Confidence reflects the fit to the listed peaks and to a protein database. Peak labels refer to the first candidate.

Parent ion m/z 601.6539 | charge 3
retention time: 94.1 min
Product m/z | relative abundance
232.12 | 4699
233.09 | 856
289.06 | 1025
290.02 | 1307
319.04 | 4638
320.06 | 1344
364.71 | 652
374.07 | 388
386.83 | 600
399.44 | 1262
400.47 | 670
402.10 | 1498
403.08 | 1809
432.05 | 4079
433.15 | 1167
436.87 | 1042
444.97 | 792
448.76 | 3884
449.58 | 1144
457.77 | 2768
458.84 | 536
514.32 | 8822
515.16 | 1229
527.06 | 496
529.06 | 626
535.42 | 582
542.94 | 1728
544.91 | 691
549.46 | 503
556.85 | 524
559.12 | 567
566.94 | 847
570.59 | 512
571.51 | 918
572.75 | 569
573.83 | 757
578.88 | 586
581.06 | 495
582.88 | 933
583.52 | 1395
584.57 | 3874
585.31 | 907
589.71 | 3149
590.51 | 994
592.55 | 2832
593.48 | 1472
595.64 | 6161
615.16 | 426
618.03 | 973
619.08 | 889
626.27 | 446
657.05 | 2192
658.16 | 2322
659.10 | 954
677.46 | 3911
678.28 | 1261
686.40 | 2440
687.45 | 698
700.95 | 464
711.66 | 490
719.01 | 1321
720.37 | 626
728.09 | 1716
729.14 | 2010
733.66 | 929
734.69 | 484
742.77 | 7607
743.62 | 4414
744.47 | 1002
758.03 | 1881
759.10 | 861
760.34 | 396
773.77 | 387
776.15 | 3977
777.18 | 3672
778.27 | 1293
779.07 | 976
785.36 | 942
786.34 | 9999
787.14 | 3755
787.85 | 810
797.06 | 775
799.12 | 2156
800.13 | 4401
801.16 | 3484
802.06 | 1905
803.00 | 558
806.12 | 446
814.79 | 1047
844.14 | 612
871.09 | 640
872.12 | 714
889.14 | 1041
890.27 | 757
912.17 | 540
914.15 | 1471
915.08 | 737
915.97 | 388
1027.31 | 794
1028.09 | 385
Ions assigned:
b15++	786.34
b10++	514.32
b14++	742.77
p-H2O+++	595.64
y2+	232.12
y3+	319.04
y4+	432.05
y7+	776.15
b13-H2O++	677.46
b9-H2O++	448.76
b9++	457.77
b13++	686.40
b6+	657.05
b11++	542.94
b7+	728.09
b9+	914.15
y4+ iso1	433.15
b16++	814.79
y8+	889.14
y5+	618.03
b10+	1027.31
y11++	573.83
y8+ iso1	890.27
b9+ iso1	915.08
Putative peptide: PSPEFVASVLGTWLSGR, probability 99%
Modifications: none
Molecular formula: C83H127N21O24
Theoretical neutral mass: 1801.9363 Da
Precursor error: +2.0 ppm
Explained intensity: 46%
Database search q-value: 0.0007
Measured neutral mass: 1801.940 Da
Order not shown by the fragments: P1-V6, S8-V9

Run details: Protein digestion was performed with trypsin. MS2 fragmentation method: CID. Fragment m/z values are accurate only to about 0.5.